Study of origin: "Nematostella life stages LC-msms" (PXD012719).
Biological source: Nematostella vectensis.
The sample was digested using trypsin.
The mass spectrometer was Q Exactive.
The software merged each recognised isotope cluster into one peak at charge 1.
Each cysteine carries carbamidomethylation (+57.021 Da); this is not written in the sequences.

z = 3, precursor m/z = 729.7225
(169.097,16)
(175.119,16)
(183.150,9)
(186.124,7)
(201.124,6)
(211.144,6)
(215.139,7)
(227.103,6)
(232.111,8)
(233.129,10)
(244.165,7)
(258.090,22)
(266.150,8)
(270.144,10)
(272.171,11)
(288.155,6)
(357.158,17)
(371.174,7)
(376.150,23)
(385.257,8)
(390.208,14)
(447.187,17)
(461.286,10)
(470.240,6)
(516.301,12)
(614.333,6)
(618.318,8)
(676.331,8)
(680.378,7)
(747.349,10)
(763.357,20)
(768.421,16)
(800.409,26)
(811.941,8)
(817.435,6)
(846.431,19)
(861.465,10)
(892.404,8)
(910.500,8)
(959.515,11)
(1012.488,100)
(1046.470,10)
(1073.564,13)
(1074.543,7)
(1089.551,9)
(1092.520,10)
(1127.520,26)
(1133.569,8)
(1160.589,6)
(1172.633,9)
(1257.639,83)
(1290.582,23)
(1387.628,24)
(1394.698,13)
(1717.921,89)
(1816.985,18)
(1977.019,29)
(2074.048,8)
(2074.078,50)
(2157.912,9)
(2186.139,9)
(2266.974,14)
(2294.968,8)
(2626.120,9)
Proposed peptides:
1. IPCVPLLHPATQEILDSQR, probability 0.99
Mods: only the fixed ones; Theoretical neutral mass: 2186.1518 Da; Backbone bonds with an ion: 12 of 18; From protein: Uncharacterized protein (NEMVEDRAFT_v1g174268, A7STU0); Location: 11-29; Order taken from the database: P5-L6, T11-I14, L15-D16, S17-Q18
Annotated peaks:
175.119 y1
390.208 y3
618.318 y5
1089.551 y9
1160.589 y10
1257.639 y11
1394.698 y12
1717.921 y15
1816.985 y16
1977.019 y17
2074.078 y18
211.144 b2
371.174 b3
470.240 b4
680.378 b6
183.150 a2
270.144 internal PAT
357.158 internal PCV
461.286 internal PLLH